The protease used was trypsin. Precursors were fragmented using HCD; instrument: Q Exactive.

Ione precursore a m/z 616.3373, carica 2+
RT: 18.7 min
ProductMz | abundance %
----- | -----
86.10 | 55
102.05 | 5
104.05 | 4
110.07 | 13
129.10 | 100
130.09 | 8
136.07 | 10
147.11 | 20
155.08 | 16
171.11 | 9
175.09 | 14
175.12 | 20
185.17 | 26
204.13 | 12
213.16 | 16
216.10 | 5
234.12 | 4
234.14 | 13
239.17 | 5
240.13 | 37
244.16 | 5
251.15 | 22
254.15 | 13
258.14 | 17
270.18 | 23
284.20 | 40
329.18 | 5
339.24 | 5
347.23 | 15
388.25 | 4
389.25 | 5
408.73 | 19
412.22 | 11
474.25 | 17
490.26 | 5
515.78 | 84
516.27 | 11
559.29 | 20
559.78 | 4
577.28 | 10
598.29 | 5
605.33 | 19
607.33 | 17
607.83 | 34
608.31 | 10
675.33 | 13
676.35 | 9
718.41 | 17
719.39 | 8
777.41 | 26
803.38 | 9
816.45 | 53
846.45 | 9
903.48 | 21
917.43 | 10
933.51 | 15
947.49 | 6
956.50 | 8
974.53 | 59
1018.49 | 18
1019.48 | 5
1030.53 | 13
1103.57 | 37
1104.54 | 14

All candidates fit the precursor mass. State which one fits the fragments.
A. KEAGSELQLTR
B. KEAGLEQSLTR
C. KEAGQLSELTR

Candidate C: KEAGQLSELTR. The counts of b and y ions that match are 9 for A, 9 for B and 11 for C.

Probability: 0.99
Identified fragments:
- 86.10: imm. L/I
- 102.05: imm. E
- 175.12: y1
- 240.13: b2-18
- 258.14: b2
- 329.18: b3
- 389.25: y3
- 605.33: y5
- 607.33: prec-18^2
- 607.83: prec-17^2
- 718.41: y6
- 846.45: y7
- 903.48: y8
- 956.50: b9
- 974.53: y9
- 1103.57: y10
Likely interfering peptide: IGIMPGHIHQK (2+, m/z 615.84): y1 147.11, b2 171.11, b3 284.20, y6 719.39, y7 816.45, y8 947.49